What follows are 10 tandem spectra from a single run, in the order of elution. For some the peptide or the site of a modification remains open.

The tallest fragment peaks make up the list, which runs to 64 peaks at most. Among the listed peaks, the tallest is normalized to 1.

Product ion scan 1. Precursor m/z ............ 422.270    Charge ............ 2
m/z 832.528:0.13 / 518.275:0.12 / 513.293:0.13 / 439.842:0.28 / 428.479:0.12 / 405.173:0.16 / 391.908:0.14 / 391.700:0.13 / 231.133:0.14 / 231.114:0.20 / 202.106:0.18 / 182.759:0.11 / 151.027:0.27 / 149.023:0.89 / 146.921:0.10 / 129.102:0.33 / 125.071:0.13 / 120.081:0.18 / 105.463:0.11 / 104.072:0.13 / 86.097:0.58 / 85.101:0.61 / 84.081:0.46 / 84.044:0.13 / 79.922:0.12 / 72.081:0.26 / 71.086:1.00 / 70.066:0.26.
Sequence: none found

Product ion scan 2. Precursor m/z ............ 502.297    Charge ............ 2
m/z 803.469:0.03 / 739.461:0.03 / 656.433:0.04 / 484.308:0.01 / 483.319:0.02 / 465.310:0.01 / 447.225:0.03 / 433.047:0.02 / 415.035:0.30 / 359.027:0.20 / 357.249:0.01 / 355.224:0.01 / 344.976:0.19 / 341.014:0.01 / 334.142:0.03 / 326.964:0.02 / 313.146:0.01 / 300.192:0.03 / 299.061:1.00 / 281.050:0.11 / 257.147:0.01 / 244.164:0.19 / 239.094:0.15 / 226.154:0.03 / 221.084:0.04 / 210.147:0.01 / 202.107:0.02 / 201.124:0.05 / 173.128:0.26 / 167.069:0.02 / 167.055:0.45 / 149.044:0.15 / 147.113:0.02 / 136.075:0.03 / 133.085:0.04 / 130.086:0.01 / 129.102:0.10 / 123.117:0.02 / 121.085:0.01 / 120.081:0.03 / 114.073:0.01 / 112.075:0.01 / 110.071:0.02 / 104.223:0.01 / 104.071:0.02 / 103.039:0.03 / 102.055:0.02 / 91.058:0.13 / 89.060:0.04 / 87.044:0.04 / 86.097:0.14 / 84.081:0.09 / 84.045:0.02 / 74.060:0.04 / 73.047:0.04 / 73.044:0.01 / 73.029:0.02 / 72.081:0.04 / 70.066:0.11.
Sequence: SLM[Oxidation]SVLIPK 99%
Mods: oxidation on M3
Backbone bonds with an ion: 5 of 8
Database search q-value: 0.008
Interpreted peaks:
| m/z | ion |
|---|---|
| 70.066 | immonium P |
| 72.081 | immonium V |
| 84.081 | immonium K-NH3 |
| 86.097 | immonium L/I |
| 129.102 | y1-H2O |
| 130.086 | y1-NH3 |
| 147.113 | y1 |
| 173.128 | a2 |
| 201.124 | b2 |
| 226.154 | y2-H2O |
| 244.164 | y2 |
| 357.249 | y3 |
| 656.433 | y6 |
| 803.469 | y7 |

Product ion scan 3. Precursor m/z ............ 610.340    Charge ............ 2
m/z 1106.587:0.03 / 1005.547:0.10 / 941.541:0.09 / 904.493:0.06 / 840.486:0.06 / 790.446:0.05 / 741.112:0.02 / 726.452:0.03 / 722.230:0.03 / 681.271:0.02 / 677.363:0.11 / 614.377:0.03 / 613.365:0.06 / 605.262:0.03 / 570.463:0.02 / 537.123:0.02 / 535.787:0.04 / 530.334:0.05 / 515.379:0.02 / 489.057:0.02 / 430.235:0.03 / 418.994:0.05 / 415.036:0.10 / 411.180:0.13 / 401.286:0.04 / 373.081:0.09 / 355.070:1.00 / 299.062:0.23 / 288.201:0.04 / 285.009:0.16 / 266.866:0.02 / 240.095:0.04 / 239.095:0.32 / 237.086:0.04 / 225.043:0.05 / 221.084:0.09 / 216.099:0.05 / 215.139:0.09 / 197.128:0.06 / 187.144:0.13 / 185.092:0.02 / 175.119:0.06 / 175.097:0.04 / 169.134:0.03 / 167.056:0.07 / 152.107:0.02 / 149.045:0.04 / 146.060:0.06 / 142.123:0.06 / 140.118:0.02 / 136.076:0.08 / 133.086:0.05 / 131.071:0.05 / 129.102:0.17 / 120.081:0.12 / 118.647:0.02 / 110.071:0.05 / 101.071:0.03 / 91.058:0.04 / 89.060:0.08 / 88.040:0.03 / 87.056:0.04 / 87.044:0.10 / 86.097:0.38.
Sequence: LTTNIM[Oxidation]EILR 99%
Mods: oxidation on M6
Backbone bonds with an ion: 9 of 9
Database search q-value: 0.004
Interpreted peaks:
| m/z | ion |
|---|---|
| 86.097 | immonium L/I |
| 87.056 | immonium N |
| 175.119 | y1 |
| 187.144 | a2 |
| 197.128 | b2-H2O |
| 215.139 | b2 |
| 288.201 | y2 |
| 401.286 | y3 |
| 430.235 | b4 |
| 530.334 | y4 |
| 613.365 | y5-CH4SO |
| 677.363 | y5 |
| 726.452 | y6-CH4SO |
| 790.446 | y6 |
| 904.493 | y7 |
| 941.541 | y8-CH4SO |
| 1005.547 | y8 |
| 1106.587 | y9 |

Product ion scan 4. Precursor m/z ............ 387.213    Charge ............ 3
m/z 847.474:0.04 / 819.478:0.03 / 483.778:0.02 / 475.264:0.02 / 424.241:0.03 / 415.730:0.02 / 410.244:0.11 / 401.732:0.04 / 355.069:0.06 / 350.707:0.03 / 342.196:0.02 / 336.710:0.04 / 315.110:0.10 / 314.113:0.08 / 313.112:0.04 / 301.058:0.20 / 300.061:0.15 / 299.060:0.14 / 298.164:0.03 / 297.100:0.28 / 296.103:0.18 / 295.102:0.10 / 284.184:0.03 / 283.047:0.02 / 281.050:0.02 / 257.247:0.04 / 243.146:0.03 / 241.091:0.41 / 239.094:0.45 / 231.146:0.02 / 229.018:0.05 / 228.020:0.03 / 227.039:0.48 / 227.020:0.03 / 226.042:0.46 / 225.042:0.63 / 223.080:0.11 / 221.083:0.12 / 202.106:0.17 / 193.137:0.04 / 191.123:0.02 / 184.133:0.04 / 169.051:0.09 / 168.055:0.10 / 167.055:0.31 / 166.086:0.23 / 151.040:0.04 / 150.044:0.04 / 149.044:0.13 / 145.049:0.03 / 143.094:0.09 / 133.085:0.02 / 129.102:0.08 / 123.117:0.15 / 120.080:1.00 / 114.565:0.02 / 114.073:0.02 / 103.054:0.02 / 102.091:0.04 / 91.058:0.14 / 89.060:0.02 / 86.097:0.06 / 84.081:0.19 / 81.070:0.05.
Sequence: none found

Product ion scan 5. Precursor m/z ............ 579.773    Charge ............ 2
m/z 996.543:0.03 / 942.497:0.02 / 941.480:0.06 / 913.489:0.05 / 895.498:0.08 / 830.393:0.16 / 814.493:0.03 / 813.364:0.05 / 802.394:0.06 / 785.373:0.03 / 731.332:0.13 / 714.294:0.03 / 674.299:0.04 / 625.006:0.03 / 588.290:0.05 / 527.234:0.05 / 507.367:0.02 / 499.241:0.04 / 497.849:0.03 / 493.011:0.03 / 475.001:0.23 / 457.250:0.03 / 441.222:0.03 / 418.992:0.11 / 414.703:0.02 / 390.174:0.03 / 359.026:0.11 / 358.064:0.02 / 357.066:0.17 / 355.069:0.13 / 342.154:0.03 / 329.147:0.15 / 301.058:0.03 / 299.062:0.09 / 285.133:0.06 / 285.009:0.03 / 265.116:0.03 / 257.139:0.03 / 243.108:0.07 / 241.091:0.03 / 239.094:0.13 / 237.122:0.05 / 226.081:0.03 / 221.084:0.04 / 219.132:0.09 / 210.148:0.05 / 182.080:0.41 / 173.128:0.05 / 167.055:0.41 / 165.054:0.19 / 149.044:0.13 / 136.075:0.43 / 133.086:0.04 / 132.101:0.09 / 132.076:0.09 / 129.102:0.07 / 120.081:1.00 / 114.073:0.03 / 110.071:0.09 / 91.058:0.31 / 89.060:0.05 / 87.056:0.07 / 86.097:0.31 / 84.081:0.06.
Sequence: NQFHFGVFY 98%
Mods: none
Backbone bonds with an ion: 7 of 8
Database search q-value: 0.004
Interpreted peaks:
| m/z | ion |
|---|---|
| 87.056 | a1 |
| 110.071 | immonium H |
| 120.081 | immonium F |
| 136.075 | immonium Y |
| 182.080 | y1 |
| 226.081 | b2-NH3 |
| 243.108 | b2 |
| 257.139 | int. FH-CO |
| 285.133 | int. FH |
| 329.147 | y2 |
| 342.154 | int. HFG |
| 390.174 | b3 |
| 441.222 | int. HFGV |
| 499.241 | a4 |
| 527.234 | b4 |
| 674.299 | b5 |
| 714.294 | b6-NH3 |
| 731.332 | b6 |
| 802.394 | a7 |
| 813.364 | b7-NH3 |
| 830.393 | b7 |

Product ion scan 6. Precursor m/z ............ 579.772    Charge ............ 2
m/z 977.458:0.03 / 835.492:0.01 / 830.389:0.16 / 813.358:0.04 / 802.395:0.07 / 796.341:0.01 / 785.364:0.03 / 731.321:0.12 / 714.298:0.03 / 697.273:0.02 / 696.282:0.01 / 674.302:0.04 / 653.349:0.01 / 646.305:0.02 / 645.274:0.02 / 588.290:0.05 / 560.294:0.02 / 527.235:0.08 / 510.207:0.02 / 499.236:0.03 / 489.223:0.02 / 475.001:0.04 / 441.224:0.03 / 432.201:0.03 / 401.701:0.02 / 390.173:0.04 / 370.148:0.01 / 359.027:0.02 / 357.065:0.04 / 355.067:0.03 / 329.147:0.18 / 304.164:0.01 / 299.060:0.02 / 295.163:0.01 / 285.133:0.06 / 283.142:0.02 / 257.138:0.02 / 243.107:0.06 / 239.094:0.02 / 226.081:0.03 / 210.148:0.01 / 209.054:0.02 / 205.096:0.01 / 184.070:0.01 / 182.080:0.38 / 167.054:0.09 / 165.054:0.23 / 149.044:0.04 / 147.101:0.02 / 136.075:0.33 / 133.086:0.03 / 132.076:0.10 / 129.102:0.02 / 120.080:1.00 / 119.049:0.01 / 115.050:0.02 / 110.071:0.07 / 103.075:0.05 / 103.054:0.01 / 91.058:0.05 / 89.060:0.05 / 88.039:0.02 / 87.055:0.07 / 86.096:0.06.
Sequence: NQFHFGVFY 98%
Mods: none
Backbone bonds with an ion: 7 of 8
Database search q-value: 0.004
Interpreted peaks:
| m/z | ion |
|---|---|
| 87.055 | a1 |
| 110.071 | immonium H |
| 120.080 | immonium F |
| 136.075 | immonium Y |
| 182.080 | y1 |
| 205.096 | int. FG |
| 226.081 | b2-NH3 |
| 243.107 | b2 |
| 257.138 | int. FH-CO |
| 285.133 | int. FH |
| 304.164 | int. FGV |
| 329.147 | y2 |
| 390.173 | b3 |
| 432.201 | int. FHF |
| 441.224 | int. HFGV |
| 489.223 | int. FHFG |
| 499.236 | a4 |
| 510.207 | b4-NH3 |
| 527.235 | b4 |
| 646.305 | a5 |
| 674.302 | b5 |
| 714.298 | b6-NH3 |
| 731.321 | b6 |
| 802.395 | a7 |
| 813.358 | b7-NH3 |
| 830.389 | b7 |
| 977.458 | b8 |

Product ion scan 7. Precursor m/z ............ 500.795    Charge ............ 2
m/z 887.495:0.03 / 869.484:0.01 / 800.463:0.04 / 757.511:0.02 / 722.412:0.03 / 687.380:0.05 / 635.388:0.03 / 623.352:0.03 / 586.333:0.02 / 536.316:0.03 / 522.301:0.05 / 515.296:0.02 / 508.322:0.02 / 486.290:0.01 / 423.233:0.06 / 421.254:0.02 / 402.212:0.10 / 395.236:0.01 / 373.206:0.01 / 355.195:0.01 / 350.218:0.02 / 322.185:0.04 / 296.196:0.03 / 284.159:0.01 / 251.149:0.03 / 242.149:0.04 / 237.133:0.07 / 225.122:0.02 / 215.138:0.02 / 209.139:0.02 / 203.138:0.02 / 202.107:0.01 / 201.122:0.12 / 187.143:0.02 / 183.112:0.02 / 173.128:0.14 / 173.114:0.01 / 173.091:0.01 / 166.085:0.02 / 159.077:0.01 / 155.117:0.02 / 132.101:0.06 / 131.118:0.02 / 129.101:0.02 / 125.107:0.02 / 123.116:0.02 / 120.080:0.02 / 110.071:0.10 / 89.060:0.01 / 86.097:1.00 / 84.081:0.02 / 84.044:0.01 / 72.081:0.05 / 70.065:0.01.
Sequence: LSLTAIHVF 99%
Mods: none
Backbone bonds with an ion: 7 of 8
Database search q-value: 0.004
Interpreted peaks:
| m/z | ion |
|---|---|
| 72.081 | immonium V |
| 86.097 | immonium L/I |
| 110.071 | immonium H |
| 120.080 | immonium F |
| 166.085 | y1 |
| 173.091 | int. TA |
| 173.128 | a2 |
| 183.112 | b2-H2O |
| 187.143 | int. LT-CO |
| 201.122 | b2 |
| 209.139 | int. HV-CO |
| 215.138 | int. LT |
| 237.133 | int. HV |
| 251.149 | int. IH |
| 296.196 | b3-H2O |
| 322.185 | int. AIH |
| 350.218 | int. IHV |
| 373.206 | int. SLTA |
| 402.212 | y3 |
| 421.254 | int. AIHV |
| 423.233 | int. TAIH |
| 486.290 | b5 |
| 515.296 | y4 |
| 586.333 | y5 |
| 687.380 | y6 |
| 800.463 | y7 |
| 869.484 | y8-H2O |
| 887.495 | y8 |

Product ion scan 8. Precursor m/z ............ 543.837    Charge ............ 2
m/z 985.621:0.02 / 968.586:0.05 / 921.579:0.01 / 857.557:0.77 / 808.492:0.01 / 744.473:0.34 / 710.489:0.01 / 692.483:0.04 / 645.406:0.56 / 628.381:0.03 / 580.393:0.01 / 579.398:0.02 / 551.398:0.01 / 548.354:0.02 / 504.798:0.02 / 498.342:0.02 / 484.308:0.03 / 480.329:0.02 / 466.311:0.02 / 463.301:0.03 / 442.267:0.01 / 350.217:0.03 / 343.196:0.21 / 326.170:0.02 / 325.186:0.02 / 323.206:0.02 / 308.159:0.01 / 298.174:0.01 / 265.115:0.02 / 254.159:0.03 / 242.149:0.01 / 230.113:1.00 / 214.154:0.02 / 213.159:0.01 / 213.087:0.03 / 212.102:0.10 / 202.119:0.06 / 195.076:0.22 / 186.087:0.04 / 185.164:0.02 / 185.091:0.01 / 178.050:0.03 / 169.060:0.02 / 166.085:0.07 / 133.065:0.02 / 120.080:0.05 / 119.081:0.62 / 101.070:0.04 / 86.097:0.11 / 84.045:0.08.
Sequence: TQIVPRLLF 99%
Mods: none
Backbone bonds with an ion: 6 of 8
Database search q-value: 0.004
Interpreted peaks:
| m/z | ion |
|---|---|
| 84.045 | immonium Q-NH3 |
| 86.097 | immonium L/I |
| 101.070 | immonium Q |
| 120.080 | immonium F |
| 166.085 | y1 |
| 185.164 | int. IV-CO |
| 202.119 | a2 |
| 212.102 | b2-H2O |
| 213.087 | b2-NH3 |
| 213.159 | int. IV |
| 214.154 | int. QI-CO |
| 230.113 | b2 |
| 242.149 | int. QI |
| 254.159 | int. PR |
| 323.206 | y5++ |
| 325.186 | b3-H2O |
| 326.170 | b3-NH3 |
| 343.196 | b3 |
| 442.267 | b4 |
| 466.311 | int. IVPR |
| 480.329 | int. PRLL |
| 548.354 | y4 |
| 628.381 | y5-NH3 |
| 645.406 | y5 |
| 744.473 | y6 |
| 857.557 | y7 |
| 921.579 | b8 |
| 968.586 | y8-NH3 |
| 985.621 | y8 |

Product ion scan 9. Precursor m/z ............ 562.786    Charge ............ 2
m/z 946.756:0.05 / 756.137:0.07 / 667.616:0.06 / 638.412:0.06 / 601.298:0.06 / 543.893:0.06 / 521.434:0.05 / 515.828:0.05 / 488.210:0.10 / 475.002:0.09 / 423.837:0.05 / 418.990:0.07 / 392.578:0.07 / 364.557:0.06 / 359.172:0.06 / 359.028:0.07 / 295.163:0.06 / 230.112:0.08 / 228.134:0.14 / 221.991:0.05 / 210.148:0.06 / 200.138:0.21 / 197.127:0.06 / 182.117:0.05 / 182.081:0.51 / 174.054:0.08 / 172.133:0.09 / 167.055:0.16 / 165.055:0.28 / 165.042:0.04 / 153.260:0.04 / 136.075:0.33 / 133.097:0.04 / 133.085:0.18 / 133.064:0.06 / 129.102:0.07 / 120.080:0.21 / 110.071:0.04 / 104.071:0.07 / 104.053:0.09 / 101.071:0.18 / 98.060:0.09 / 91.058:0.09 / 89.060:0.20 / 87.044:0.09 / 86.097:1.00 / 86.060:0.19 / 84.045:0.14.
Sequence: NLMELTQIY 99%
Mods: none
Backbone bonds with an ion: 6 of 8
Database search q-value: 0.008
Interpreted peaks:
| m/z | ion |
|---|---|
| 84.045 | immonium E-H2O |
| 86.097 | immonium L/I |
| 101.071 | immonium Q |
| 104.053 | immonium M |
| 136.075 | immonium Y |
| 182.081 | y1 |
| 200.138 | a2 |
| 228.134 | b2 |
| 230.112 | int. TQ |
| 295.163 | y2 |
| 359.172 | b3 |
| 488.210 | b4 |
| 601.298 | b5 |

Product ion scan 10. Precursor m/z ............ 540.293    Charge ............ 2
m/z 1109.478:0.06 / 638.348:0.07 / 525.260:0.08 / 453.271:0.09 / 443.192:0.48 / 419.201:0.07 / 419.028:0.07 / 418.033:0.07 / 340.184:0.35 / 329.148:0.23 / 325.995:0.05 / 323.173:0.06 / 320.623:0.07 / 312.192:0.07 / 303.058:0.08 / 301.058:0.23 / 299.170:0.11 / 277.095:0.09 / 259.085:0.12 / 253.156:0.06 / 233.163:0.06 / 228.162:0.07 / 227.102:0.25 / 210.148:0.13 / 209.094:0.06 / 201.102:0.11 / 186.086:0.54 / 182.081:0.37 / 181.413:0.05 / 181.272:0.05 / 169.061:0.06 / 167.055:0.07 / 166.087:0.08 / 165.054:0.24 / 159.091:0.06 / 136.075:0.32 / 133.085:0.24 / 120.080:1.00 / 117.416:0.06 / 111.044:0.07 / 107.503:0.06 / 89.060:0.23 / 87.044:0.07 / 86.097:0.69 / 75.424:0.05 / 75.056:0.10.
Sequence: GQIPEIIFY 50% or GQIPELIFY 50%
Interpreted peaks for the first candidate:
| m/z | ion |
|---|---|
| 86.097 | immonium L/I |
| 120.080 | immonium F |
| 136.075 | immonium Y |
| 169.061 | b2-NH3 |
| 182.081 | y1 |
| 186.086 | b2 |
| 227.102 | int. PE |
| 299.170 | b3 |
| 329.148 | y2 |
| 340.184 | int. IPE |
| 453.271 | int. IPEI |
| 525.260 | b5 |
| 638.348 | b6 |

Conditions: The sample is from Homo sapiens. Tissue pulverised and lysed; HLA class I complexes immunopurified with W6/32 antibody on Protein G; peptides eluted in 10% acetic acid; offline RP-HPLC into 11 pooled fractions; nano LC-MS/MS on Q Exactive, label-free. The sample: material: kidney tumour tissue; clinical group: renal cell carcinoma; extract: HLA class I immunopeptides (W6/32 immunoprecipitation); fraction: 8. Protease: none. Data were collected on Q Exactive HF.